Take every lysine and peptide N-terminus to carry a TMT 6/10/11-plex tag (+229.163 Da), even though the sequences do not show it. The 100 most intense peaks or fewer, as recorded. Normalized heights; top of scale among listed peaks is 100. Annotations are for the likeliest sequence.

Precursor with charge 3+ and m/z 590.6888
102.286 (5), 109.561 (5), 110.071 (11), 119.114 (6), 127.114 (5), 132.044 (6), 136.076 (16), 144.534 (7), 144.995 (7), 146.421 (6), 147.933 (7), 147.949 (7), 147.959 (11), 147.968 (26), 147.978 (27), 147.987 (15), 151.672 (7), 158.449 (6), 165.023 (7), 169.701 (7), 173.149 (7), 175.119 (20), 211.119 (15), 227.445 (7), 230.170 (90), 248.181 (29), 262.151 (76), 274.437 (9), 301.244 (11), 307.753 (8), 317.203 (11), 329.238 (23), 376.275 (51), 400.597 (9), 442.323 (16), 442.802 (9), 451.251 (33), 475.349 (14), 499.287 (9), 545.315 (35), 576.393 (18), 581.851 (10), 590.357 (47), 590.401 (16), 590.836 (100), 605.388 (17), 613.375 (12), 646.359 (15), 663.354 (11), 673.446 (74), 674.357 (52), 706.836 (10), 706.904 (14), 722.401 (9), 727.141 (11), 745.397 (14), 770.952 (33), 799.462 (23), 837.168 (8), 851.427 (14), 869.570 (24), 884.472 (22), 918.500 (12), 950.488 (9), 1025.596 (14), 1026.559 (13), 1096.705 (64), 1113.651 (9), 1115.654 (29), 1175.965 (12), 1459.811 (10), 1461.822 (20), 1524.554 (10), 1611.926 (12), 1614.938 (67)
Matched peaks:
y1 376.275
y2 475.349
y3 576.393
y4 673.446
y6 869.570
y8 1096.705
y9++ 613.375
b1 317.203
b3 545.315
b4 674.357
b5 745.397
b6++ 451.251
b6-NH3 884.472
a4 646.359
whole tag 230.170
Call: SVEEARPVPTVK 99%
Mods: only the fixed ones
Calculated monoisotopic mass: 1769.0453 Da
Precursor mass error: -0.4 ppm
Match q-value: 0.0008
Protein match: Zinc finger ZZ-type and EF-hand domain containing 1 (ZZEF1, A0A8C0NH01)
Position in protein: 1541-1552

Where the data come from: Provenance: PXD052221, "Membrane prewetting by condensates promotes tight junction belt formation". Sampled organism(s): Canis lupus familiaris. Cleavage enzyme: trypsin. Note that the instrument was Orbitrap Fusion Lumos.